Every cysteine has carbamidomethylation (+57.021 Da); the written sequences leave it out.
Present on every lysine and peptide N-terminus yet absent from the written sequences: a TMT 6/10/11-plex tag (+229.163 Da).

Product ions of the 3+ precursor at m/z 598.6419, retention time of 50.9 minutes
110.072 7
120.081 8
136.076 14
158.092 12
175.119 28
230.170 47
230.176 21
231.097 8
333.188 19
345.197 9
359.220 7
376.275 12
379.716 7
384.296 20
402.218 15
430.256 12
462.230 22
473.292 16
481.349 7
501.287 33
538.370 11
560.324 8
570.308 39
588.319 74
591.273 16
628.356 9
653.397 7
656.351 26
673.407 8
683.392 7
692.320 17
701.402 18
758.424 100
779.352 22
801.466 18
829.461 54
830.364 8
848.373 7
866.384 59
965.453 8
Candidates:
1. DGVSLGAVSSTEEASR (prob. 0.99)
Explained intensity: 79%
Bonds covered: 14 of 15
From protein: Small integral membrane protein 1 (SMIM1, B2RUZ4)
Residues: 19-34
Species: Homo sapiens
Observed mass: 1792.904 Da
Order not shown by the fragments: A14-S15
What each peak is: [(158.09, "y1-NH3"), (175.12, "y1"), (230.17, "intact tag"), (231.10, "internal TE"), (333.19, "y3"), (345.20, "b1"), (402.22, "b2"), (462.23, "y4"), (473.29, "a3"), (501.29, "b3"), (560.32, "a4"), (570.31, "b4-H2O"), (588.32, "b4"), (591.27, "y5"), (673.41, "a5"), (683.39, "b5-H2O"), (692.32, "y6"), (701.40, "b5"), (758.42, "b6"), (779.35, "y7"), (801.47, "a7"), (829.46, "b7"), (848.37, "y8-H2O"), (866.38, "y8"), (965.45, "y9")]

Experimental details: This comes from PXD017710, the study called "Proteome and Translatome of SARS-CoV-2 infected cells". Organism(s): Homo sapiens. Sample details: run type: fraction series; material: cells; fraction: 1. Cleavage enzyme: trypsin. Instrument and fragmentation method: Q Exactive HF, HCD.